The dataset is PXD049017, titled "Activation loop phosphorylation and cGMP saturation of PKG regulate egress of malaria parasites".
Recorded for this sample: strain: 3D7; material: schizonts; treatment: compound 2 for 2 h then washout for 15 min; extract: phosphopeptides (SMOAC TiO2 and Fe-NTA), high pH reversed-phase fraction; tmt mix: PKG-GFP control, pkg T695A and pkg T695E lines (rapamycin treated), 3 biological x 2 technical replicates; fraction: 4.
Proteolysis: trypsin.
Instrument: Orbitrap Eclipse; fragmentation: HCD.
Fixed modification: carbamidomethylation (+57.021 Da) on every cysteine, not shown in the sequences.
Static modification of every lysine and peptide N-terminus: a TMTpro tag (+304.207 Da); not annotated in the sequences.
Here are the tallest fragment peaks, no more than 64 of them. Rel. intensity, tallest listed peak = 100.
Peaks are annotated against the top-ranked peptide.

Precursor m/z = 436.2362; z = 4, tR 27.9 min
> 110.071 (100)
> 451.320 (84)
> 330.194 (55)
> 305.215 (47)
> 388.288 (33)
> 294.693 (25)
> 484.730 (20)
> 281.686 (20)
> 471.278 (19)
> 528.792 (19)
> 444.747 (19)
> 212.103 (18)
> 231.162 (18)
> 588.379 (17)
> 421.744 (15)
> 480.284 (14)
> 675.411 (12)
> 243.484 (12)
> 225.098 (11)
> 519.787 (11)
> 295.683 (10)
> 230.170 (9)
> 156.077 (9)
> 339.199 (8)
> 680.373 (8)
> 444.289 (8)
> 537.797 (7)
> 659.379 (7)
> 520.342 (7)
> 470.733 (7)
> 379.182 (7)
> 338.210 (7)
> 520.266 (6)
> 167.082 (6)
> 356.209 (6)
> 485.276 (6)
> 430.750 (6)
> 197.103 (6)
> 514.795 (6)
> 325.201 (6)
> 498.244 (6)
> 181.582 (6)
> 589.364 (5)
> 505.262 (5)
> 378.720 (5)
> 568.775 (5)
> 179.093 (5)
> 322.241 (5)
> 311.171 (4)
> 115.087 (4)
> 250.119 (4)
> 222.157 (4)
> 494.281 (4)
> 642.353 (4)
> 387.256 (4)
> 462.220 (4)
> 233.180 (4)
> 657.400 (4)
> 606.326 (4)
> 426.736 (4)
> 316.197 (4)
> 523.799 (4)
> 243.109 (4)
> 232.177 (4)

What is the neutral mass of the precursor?
1740.916 Da, which is the difference m/z − 1.00728 multiplied by 4.

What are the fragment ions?
451.320 y1 +K
588.379 y2 +H
294.693 y2++
675.411 y3 +S
338.210 y3++
231.162 b1++ +R
295.683 b2++ +E
379.182 b3++ +S[Phospho]
484.730 b5++ +PN
657.400 y3-H2O
659.379 b3-H3PO4
330.194 b3-H3PO4++
378.720 b4-H3PO4++
485.276 b6-H3PO4++
528.792 b7-H3PO4++
568.775 b7-H2O++
197.103 int. SH-CO
212.103 int. PN
225.098 int. SH
311.171 int. PNV
110.071 imm. H
305.215 cleaved tag

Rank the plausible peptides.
{"RES[Phospho]PNVSHK": 0.99}

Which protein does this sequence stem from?
TOG domain-containing protein (PF3D7_1322200, A0A5K1K9E8), residues 3199 to 3207.